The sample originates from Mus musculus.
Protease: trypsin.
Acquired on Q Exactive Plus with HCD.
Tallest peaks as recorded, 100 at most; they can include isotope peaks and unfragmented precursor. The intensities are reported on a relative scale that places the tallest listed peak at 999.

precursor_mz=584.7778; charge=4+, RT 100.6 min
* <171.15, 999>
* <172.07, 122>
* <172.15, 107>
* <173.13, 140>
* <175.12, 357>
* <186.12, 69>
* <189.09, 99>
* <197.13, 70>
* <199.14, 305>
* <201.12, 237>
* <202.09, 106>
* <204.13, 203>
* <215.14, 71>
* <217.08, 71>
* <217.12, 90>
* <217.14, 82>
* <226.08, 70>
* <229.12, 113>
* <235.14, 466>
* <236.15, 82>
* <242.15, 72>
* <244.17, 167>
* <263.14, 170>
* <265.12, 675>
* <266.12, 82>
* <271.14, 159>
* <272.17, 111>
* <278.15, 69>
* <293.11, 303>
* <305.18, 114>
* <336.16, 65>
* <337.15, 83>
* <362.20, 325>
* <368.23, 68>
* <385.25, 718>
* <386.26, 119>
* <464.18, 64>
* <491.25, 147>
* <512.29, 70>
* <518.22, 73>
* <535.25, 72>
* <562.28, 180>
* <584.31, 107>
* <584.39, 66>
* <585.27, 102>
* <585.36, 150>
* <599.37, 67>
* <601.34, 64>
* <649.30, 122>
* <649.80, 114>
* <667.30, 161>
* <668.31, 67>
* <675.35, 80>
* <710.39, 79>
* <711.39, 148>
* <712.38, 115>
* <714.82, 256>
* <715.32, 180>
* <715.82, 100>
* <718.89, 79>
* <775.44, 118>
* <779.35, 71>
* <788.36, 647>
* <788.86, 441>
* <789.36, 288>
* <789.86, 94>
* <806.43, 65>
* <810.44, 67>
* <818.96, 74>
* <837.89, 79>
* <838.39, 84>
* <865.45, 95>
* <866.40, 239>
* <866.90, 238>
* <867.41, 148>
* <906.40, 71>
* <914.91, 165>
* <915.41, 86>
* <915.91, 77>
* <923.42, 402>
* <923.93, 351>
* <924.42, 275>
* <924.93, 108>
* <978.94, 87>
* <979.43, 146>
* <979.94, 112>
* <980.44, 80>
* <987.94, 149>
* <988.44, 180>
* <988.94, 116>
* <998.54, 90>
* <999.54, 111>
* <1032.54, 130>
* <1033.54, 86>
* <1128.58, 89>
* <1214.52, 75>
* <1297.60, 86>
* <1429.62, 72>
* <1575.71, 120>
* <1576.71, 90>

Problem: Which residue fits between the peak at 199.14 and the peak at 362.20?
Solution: For a gap of 163.06, the match is tyrosine (Y), with residue mass 163.06.

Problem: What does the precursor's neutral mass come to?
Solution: 2335.082 Da = 4 × (m/z − 1.00728).

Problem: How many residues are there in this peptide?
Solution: A total of 21 residues.

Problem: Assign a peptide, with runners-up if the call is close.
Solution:
- VVYENGVFM[Oxidation]CAEGTGKFCPLR [99%]

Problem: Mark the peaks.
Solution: y1 175.12; y3 385.25; y13^2 714.82; y14 1575.71; y14^2 788.36; y15^2 837.89; y16^2 866.40; y17^2 923.42; y18^2 987.94; b2 199.14; b3 362.20; b4 491.25; y3-17 368.23; y14-18^2 779.35; y17-17^2 914.91; y18-18^2 978.94; y18-17^2 979.43; a2 171.15; int. NG 172.07; int. GK 186.12; int. VY-28 235.14; int. VY 263.14; int. YE-28 265.12; int. NGV 271.14; int. YE 293.11; int. YENG 464.18; a2 iso1 172.15; int. VY-28 iso1 236.15; int. YE-28 iso1 266.12; y3 iso1 386.26; y13^2 iso1 715.32; y13^2 iso2 715.82; y14^2 iso1 788.86; y14^2 iso2 789.36; y14^2 iso3 789.86; y15^2 iso1 838.39; y16^2 iso1 866.90; y16^2 iso2 867.41; y17-17^2 iso1 915.41; y17^2 iso1 923.93; y17^2 iso2 924.42; y17^2 iso3 924.93; y18-17^2 iso1 979.94; y18-17^2 iso2 980.44; y18^2 iso1 988.44; y18^2 iso2 988.94; y14 iso1 1576.71